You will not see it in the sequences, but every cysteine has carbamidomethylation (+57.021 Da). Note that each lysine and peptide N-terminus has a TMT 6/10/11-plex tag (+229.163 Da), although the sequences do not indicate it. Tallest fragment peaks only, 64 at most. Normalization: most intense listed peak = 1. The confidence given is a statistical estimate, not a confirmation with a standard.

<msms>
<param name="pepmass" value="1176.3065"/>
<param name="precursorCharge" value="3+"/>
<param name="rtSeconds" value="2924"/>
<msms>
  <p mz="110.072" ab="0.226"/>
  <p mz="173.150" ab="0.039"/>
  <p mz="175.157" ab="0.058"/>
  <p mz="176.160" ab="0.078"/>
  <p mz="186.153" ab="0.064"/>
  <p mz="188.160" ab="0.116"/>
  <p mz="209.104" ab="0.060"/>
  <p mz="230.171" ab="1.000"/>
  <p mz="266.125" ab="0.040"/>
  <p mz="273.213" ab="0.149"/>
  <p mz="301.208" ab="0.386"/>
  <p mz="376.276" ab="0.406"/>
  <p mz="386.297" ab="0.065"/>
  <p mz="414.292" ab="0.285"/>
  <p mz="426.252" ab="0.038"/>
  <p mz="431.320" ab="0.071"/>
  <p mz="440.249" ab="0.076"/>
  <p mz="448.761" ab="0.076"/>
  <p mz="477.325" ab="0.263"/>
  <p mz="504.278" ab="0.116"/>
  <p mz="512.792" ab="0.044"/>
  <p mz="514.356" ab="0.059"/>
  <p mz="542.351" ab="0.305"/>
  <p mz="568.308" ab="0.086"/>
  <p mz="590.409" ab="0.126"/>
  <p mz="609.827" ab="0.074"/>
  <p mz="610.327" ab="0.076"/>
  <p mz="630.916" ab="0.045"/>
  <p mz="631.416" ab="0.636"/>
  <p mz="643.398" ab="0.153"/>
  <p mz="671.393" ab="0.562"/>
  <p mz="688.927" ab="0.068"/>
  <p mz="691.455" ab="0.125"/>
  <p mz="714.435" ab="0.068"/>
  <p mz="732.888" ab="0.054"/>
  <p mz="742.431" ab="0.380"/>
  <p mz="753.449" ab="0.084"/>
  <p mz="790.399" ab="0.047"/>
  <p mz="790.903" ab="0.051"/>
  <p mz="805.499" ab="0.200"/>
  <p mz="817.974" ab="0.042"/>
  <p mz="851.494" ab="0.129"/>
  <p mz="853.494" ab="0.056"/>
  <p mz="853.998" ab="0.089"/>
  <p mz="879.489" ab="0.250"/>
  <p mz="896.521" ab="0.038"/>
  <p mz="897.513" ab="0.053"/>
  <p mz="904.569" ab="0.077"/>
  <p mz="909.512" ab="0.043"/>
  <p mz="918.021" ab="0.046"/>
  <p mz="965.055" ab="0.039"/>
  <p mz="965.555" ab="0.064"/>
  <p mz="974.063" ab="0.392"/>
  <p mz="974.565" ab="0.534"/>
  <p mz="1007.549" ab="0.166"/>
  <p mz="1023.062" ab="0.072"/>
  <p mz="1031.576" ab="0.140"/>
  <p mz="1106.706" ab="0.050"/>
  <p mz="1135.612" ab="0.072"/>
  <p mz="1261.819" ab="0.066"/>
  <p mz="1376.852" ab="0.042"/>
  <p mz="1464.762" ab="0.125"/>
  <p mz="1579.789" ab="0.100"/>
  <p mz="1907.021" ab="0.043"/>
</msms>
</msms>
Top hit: ALQEAHQQTLDDLQAEEDKVNTLTK via the M+1 peak [strong]
Calculated mass: 3524.8931 Da; Cleavages seen: 21 of 24
Assignments: 110.07: imm. H | 209.10: internal AH | 230.17: cleaved tag | 266.13: internal HQ | 273.21: a1 | 301.21: b1 | 376.28: y1 | 386.30: a2 | 414.29: b2 | 440.25: b6²⁺ | 477.33: y2 | 504.28: b7²⁺ | 514.36: a3 | 542.35: b3 | 568.31: b8²⁺ | 590.41: y3 | 609.83: b9-H2O²⁺ | 610.33: b9-H2O²⁺ 13C | 631.42: y7²⁺ | 643.40: a4 | 671.39: b4 | 688.93: y8²⁺ | 691.46: y4 | 714.44: a5 | 732.89: b11²⁺ | 742.43: b5 | 753.45: y9²⁺ | 790.40: b12²⁺ | 790.90: b12²⁺ 13C | 805.50: y5 | 817.97: y10²⁺ | 851.49: a6 | 853.49: y11²⁺ | 854.00: y11²⁺ 13C | 879.49: b6 | 904.57: y6 | 965.06: y13-H2O²⁺ | 965.56: y13-NH3²⁺ | 974.06: y13²⁺ | 974.57: y13²⁺ 13C | 1007.55: b7 | 1023.06: y14-NH3²⁺ | 1031.58: y14²⁺ | 1135.61: b8 | 1261.82: y7 | 1376.85: y8 | 1464.76: b11 | 1579.79: b12

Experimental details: The material is from Mus musculus. Enzymatic digestion was performed using trypsin. MS instrument: Q Exactive | fragmentation: HCD.